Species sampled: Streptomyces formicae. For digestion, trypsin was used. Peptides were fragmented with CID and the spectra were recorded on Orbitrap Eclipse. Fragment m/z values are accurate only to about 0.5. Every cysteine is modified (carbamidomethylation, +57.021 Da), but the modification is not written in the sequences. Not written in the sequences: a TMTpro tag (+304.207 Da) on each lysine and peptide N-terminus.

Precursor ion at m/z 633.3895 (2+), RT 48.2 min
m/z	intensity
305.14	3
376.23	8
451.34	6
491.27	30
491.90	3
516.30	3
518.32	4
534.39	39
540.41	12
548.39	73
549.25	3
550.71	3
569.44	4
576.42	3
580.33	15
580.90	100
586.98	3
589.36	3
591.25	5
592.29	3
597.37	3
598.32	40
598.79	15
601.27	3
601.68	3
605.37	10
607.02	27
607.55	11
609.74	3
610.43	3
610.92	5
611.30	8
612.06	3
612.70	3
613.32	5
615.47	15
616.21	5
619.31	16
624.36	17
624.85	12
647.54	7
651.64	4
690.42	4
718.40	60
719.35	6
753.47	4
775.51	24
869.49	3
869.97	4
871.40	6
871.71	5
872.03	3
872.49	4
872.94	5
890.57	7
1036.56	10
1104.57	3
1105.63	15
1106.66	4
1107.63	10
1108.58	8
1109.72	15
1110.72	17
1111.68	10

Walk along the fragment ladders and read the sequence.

The precursor m/z of 633.3895 at charge 2+ translates to a neutral mass of 1264.764 Da.

y ions, from the C-terminus, starting at water plus a proton (19.018):
y1 451.34: +432.32 = K(+304.21)
y2 548.39: +97.05 = P
y3 647.54: +99.15 = V
y 775.51: +127.97 = tentatively Q, or A + G, order unknown
y 890.57: +115.06 = D
Whole peptide (MH+) minus the last y ion: 375.20 = A with the terminal +304.21

b ladder from the N-terminus, baseline proton = 1.007:
b1 376.23: +375.22 = A with the terminal +304.21
b2 491.27: +115.04 = D
b 619.31: +128.04 = tentatively Q, or A + G, order unknown
End of the b ladder to MH+ - H2O: 628.45 = a gap of unknown composition

The steps fix AD[128.04]VPK, where a mass stands for residues that they leave open.

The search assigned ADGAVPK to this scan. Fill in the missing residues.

128.04 Da is GA, whose residues add up to 128.059.
Whole peptide: calculated 1264.764 Da, measured 1264.764.

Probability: 99%
Assignments:
y1	451.34
y2	548.39
y3	647.54
y5	775.51
y6	890.57
b1	376.23
b2	491.27
b4	619.31
b4-18	601.27
a5	690.42
y4 or b5	718.40
precursor-18^2+	624.36
y2 13C	549.25